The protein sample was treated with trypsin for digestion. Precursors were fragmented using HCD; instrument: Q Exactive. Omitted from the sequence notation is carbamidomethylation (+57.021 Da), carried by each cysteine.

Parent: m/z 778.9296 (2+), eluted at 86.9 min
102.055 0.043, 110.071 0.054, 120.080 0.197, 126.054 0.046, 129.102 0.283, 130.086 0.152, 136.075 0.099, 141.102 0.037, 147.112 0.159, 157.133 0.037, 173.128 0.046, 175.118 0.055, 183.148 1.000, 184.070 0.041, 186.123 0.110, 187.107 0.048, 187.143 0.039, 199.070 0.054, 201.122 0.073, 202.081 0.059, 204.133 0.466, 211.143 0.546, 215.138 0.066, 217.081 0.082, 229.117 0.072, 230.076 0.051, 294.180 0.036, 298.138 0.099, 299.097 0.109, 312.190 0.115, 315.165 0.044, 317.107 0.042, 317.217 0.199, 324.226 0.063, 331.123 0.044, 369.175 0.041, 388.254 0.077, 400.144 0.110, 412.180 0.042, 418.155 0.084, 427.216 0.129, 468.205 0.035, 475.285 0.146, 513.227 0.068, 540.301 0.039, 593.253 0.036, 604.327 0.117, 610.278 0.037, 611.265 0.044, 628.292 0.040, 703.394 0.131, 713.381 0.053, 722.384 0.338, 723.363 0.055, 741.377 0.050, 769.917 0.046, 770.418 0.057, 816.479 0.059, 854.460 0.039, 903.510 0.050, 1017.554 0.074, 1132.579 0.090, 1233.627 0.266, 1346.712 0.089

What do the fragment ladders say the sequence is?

Neutral precursor mass: 1555.845 Da, from m/z 778.9296 at charge 2+.

Series: y; read from: C-terminus; start: water plus a proton (19.018):
y1 147.112: +128.094 = K
y2 204.133: +57.021 = G
y3 317.217: +113.084 = L/I
y4 388.254: +71.037 = A
y5 475.285: +87.031 = S
y6 604.327: +129.042 = E
y7 703.394: +99.067 = V
y8 816.479: +113.085 = L/I
y9 903.510: +87.031 = S
y10 1017.554: +114.044 = N
y11 1132.579: +115.025 = D
y12 1233.627: +101.048 = T
y13 1346.712: +113.085 = L/I
Taking the last y ion from MH+ leaves 210.14 = a gap, perhaps L/I + P

We read the b series from the N-terminus, starting from a proton (1.007):
b2 211.143: +210.136 = a gap, perhaps L/I + P
b3 324.226: +113.083 = L/I
b5 540.301: +216.075 = a gap, perhaps D + T, or E + S
b7 741.377: +201.076 = a gap, perhaps N + S
b8 854.460: +113.083 = L/I

These steps get as far as <210.136>LTDNSLVESALGK, leaving the gaps open. Leu and Ile weigh the same, so both are written L.

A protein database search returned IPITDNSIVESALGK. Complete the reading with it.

The gap of 210.136 is IP, calculated 210.137.
Its calculated mass is 1555.846 Da, and the precursor gives 1555.845.

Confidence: very strong, 99%
Peak assignments:
y1 147.112
y2 204.133
y3 317.217
y4 388.254
y5 475.285
y6 604.327
y7 703.394
y8 816.479
y9 903.510
y10 1017.554
y11 1132.579
y12 1233.627
y13 1346.712
y14 2+ 722.384
b2 211.143
b3 324.226
b5 540.301
b7 741.377
b8 854.460
y1-H2O 129.102
y1-NH3 130.086
y2-H2O 186.123
y2-NH3 187.107
y14-H2O 2+ 713.381
b7-H2O 723.363
a2 183.148
precursor-H2O 2+ 769.917
precursor-NH3 2+ 770.418
int. SI-CO 173.128
int. NS-H2O 184.070
int. IT-CO 187.143
int. TD-H2O 199.070
int. SI 201.122
int. NS 202.081
int. IT 215.138
int. TD 217.081
int. VE 229.117
int. DN 230.076
int. PIT-H2O 294.180
int. DNS-H2O 299.097
int. PIT 312.190
int. NSI 315.165
int. DNS 317.107
int. TDN 331.123
int. TDNS 418.155
int. PITD 427.216
int. PITDNS 628.292
Imm-E 102.055